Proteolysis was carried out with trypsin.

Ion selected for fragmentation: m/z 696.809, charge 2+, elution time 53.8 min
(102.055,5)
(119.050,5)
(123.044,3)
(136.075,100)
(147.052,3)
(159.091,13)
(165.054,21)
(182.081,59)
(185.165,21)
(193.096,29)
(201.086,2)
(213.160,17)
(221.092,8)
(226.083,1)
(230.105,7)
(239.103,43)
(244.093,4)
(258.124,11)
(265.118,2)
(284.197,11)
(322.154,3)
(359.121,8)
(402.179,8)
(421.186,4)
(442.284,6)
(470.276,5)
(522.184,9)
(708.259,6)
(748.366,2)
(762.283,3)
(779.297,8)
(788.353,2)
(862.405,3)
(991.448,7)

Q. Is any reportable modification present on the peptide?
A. No, there is none to report.

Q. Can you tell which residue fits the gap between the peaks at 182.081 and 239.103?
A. The separation is 57.022, consistent with glycine (G) at residue mass 57.021.

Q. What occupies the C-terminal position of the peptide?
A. Tyrosine, Y.

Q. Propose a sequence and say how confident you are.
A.
- LVAWYDNEYGY: 0.99

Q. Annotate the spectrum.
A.
y1	182.081
y2	239.103
b2	213.160
b3	284.197
b4	470.276
b6	748.366
b7	862.405
b8	991.448
y2-H2O	221.092
a2	185.165
a4	442.284
int(NE-H2O)	226.083
int(NE)	244.093
int(AW)	258.124
int(DNE)	359.121
int(AWY)	421.186
int(YDNE)	522.184
immonium E	102.055
immonium Y	136.075
immonium W	159.091

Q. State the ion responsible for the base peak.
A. m/z 136.075, ion immonium Y, the immonium ion of tyrosine.

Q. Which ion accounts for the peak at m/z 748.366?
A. Peak at m/z 748.366, assigned b6: the first 6 residues (LVAWYD), charge 1+.

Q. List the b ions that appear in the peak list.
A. b2, b3, b4, b6, b7 and b8.